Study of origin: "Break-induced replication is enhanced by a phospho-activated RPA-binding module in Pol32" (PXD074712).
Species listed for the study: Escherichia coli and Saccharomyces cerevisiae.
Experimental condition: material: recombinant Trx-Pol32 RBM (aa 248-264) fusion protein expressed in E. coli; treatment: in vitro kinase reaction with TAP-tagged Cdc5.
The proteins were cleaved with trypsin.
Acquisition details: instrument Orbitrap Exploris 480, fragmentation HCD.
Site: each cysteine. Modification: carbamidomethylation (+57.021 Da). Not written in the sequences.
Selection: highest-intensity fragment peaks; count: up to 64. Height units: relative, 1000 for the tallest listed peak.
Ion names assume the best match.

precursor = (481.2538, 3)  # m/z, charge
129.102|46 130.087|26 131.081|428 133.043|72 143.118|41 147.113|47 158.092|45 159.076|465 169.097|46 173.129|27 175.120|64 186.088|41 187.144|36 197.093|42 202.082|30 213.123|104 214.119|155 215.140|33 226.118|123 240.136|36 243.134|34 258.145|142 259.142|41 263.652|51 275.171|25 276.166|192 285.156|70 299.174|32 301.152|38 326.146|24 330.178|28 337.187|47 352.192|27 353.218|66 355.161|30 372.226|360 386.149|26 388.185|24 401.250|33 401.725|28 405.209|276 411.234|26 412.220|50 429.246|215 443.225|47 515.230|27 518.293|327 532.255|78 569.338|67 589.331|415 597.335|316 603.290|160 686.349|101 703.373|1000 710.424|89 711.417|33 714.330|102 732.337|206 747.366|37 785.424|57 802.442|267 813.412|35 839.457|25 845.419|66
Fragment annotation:
147.113  y1 +K
275.171  y2 +Q
372.226  y3 +P
532.255  y4 +C
603.290  y5 +A
732.337  y6 +E
845.419  y7 +L
330.178  b3 +KSN
429.246  b4 +V
263.652  b5 2+ +P
597.335  b6 +A
299.174  b6 2+
710.424  b7 +L
839.457  b8 +E
129.102  y1-H2O
130.087  y1-NH3
258.145  y2-NH3
515.230  y4-NH3
714.330  y6-H2O
411.234  b4-H2O
412.220  b4-NH3
401.250  a4
569.338  a6
301.152  SNV internal
386.149  CPQ internal
133.043  imm C(cam)
Sequence: KSNVPALEACPQK (99%)
Mods: only the fixed ones
Monoisotopic mass: 1440.7395 Da
Explained intensity: 32%
Bond coverage: 10 of 12
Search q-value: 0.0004
Organism: Escherichia coli
Precursor neutral mass: 1440.740 Da
Order not fixed by the main ion series: K1-N3